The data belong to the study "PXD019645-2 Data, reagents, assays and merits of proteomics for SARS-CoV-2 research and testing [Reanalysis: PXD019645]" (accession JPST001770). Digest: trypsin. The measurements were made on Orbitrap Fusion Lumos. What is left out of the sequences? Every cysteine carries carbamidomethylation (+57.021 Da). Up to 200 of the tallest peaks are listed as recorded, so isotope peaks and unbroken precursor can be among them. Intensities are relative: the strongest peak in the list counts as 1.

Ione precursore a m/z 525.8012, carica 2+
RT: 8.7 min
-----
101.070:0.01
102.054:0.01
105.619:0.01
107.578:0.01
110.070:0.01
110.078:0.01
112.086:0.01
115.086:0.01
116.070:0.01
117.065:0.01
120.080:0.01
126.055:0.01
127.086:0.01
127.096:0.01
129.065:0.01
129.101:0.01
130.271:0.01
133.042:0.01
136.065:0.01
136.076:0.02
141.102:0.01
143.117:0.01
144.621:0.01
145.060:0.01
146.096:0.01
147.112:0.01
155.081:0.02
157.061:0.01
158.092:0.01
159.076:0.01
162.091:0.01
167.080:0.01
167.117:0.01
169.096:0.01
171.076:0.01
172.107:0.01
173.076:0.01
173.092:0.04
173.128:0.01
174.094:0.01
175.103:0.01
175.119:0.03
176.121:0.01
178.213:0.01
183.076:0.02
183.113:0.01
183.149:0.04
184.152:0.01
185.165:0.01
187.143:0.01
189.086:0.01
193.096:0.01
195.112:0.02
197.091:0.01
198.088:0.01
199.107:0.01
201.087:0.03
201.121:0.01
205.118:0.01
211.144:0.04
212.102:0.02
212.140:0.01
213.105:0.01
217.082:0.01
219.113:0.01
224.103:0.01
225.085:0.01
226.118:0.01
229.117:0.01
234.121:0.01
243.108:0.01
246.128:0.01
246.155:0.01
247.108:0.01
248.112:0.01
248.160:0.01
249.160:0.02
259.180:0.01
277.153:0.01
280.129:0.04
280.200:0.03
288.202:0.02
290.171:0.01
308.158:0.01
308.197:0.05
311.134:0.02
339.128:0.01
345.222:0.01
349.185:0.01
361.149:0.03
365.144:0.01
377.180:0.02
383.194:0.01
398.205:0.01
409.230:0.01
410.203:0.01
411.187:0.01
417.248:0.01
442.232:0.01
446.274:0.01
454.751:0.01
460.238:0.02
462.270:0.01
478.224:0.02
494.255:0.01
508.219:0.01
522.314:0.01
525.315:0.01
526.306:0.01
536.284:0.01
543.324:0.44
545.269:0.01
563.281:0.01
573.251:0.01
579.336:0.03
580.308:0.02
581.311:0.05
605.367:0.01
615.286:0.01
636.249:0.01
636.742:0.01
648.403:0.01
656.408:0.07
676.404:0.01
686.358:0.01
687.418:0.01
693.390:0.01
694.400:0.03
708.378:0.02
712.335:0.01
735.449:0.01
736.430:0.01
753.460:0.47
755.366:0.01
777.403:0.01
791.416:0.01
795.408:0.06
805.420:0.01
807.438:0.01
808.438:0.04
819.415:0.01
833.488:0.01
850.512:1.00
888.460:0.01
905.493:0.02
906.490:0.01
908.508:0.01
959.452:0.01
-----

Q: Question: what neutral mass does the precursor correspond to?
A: It is 1049.588 Da, since (m/z − 1.00728) × 2 gives that value.

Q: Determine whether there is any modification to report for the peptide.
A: No, none.

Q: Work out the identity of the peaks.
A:
102.054  a1
112.086  imm R-17
141.102  internal-AP-28
158.092  y1-17
167.117  internal-PP-28
169.096  internal-AP
173.092  a2
173.128  internal-TV-28
174.094  a2 13C
175.119  y1
176.121  y1 13C
183.076  b2-18
183.113  internal-TV-18
183.149  internal-PL-28
184.152  internal-PL-28 13C
195.112  internal-PP
199.107  internal-PT
201.087  b2
201.121  internal-TV
211.144  internal-PL
246.155  y2
280.129  b3-18
308.197  internal-PPL
345.222  y3
377.180  b4-18
417.248  y8-17(2+)
446.274  y4
543.324  y5
605.367  internal-PPLPTV
656.408  y6
735.449  y7-18
736.430  y7-17
753.460  y7
833.488  y8-17
850.512  y8

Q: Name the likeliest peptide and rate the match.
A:
1. EAPPLPTVAR	very high